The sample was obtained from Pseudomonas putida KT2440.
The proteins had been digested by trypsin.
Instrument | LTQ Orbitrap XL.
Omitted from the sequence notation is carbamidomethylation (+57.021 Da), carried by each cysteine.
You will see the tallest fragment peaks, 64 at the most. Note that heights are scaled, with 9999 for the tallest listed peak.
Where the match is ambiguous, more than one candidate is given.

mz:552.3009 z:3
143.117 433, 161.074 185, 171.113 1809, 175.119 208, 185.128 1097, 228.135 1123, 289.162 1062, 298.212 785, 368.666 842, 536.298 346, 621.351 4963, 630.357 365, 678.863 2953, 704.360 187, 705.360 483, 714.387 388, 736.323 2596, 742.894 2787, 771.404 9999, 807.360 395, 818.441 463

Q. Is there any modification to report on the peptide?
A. Yes, namely deamidation on N5.

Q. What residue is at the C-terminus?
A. R (arginine).

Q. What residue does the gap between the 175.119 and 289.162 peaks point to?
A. Observed difference: 114.043. Matching residue: asparagine (N). Residue mass: 114.043.

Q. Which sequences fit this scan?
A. IGGAN(+0.98)GIGRLDIVENR
Reliability: 0.99

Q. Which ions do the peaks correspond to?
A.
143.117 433 [a2], 161.074 185 [?], 171.113 1809 [b2], 175.119 208 [y1], 185.128 1097 [?], 228.135 1123 [b3], 289.162 1062 [y2], 298.212 785 [?], 368.666 842 [?], 536.298 346 [y9 2+], 621.351 4963 [y11 2+], 630.357 365 [y5], 678.863 2953 [y12 2+], 704.360 187 [?], 705.360 483 [?], 714.387 388 [y13 2+], 736.323 2596 [?], 742.894 2787 [y14 2+], 771.404 9999 [y15 2+], 807.360 395 [?], 818.441 463 [?]

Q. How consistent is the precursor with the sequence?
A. Calc. m/z 552.3006, error +0.6 ppm.